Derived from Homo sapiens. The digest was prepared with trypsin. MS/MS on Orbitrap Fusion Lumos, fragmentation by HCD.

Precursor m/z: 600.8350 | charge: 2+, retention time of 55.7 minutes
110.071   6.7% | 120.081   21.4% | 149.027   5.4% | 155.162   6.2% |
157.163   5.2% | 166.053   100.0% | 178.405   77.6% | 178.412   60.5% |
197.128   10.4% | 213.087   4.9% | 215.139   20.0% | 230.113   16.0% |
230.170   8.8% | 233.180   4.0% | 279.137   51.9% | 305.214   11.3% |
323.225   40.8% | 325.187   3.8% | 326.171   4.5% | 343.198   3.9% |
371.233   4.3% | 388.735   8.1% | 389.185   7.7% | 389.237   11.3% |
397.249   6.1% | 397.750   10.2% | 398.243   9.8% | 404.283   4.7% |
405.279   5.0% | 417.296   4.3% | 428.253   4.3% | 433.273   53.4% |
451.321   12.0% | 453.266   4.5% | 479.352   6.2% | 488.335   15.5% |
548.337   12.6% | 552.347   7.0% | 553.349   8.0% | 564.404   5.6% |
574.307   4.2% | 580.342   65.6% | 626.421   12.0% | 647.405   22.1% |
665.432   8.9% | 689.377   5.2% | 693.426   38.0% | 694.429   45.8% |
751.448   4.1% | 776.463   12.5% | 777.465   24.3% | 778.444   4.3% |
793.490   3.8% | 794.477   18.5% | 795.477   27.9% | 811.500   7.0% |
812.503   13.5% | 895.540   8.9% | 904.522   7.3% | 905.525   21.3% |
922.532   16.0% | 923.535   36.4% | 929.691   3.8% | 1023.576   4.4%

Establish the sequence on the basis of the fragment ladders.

Precursor: m/z 600.8350; charge: 2+; neutral mass: 1199.655 Da.

For the b series, read from the N-terminus and start from a proton (1.007):
b1 433.273: +432.266 = Q with the terminal +304.21
b2 580.342: +147.069 = F
b3 693.426: +113.084 = L/I
b4 794.477: +101.051 = T
b5 922.532: +128.055 = Q
Between the last b ion and the whole peptide (MH+ - H2O): 260.12 = a gap consistent with L/I + M(+15.99), or P + Y

Reading, N- to C-terminus: [TMTpro]-QFLTQ<gap 260.12> (unresolved stretches are given as masses). L is written for L/I.

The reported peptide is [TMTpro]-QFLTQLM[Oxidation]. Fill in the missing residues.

LM[Oxidation] weighs 260.119, for the gap of 260.12.
The peptide's calculated mass is 1199.654 Da.

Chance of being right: 0.99
Peak assignments: 120.08 -> imm. F; 166.05 -> y1; 215.14 -> y2-CH4SO; 279.14 -> y2; 305.21 -> intact tag; 343.20 -> y3-CH4SO; 389.19 -> y3-H2O; 405.28 -> a1; 433.27 -> b1; 552.35 -> a2; 580.34 -> b2; 665.43 -> a3; 693.43 -> b3; 776.46 -> b4-H2O; 794.48 -> b4; 904.52 -> b5-H2O; 922.53 -> b5